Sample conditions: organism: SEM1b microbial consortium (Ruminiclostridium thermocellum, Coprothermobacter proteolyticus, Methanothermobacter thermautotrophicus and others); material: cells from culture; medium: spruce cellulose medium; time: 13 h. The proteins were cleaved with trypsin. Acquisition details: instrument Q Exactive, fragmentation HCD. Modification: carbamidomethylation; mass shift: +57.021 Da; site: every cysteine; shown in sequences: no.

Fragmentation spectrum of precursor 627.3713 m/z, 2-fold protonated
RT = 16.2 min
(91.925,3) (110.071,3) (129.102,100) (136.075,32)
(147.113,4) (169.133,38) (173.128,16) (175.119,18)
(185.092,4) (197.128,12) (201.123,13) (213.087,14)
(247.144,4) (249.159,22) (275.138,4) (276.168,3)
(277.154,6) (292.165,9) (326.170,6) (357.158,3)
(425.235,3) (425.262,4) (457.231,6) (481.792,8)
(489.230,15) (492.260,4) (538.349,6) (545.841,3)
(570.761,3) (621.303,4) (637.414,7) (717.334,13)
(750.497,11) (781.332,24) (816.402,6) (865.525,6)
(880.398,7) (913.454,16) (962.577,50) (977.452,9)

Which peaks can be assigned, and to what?
- 110.071: immonium H
- 136.075: immonium Y
- 175.119: y1
- 275.138: b2-NH3
- 292.165: b2
- 326.170: internal-PDI
- 425.262: y3
- 481.792: y8++
- 538.349: y4
- 545.841: y9++
- 637.414: y5
- 750.497: y6
- 865.525: y7
- 962.577: y8

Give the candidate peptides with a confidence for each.
YKPDIVLLHR
Confidence: 99%
Another precursor seems to contribute: IYPVCEAM[+15.9949]VR, charge 2, m/z 627.30; its peaks: b2 277.154, y4 492.260, y5 621.303, y6 781.332, y7 880.398, y8 977.452